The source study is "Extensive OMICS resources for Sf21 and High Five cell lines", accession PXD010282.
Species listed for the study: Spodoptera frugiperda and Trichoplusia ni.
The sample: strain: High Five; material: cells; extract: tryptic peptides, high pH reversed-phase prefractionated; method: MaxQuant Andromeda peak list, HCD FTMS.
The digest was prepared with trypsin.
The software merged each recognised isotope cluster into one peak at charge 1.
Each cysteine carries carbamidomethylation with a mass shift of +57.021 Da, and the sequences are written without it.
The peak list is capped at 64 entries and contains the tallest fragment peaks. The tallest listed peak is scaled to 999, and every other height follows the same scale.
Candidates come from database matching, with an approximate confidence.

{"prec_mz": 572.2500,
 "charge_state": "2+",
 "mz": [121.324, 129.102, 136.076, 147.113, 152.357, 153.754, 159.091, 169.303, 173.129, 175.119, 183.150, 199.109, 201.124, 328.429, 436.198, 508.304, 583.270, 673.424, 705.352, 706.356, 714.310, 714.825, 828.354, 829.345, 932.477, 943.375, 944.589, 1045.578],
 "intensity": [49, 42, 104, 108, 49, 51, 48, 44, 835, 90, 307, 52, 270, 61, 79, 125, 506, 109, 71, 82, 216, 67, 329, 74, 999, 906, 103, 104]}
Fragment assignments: y1 +R at 175.119, y3 +CT at 436.198, y4 +F at 583.270, y5 +M at 714.310, y6 +N at 828.354, y7 +D at 943.375, b2 +SL at 201.124, a2 at 173.129
Peptide candidates:
  SLDNMFCTR (99%)
Precursor error: +0.5 ppm; Explained intensity: 55%; Bonds covered: 6 of 8; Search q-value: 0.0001; Neutral mass: 1142.485 Da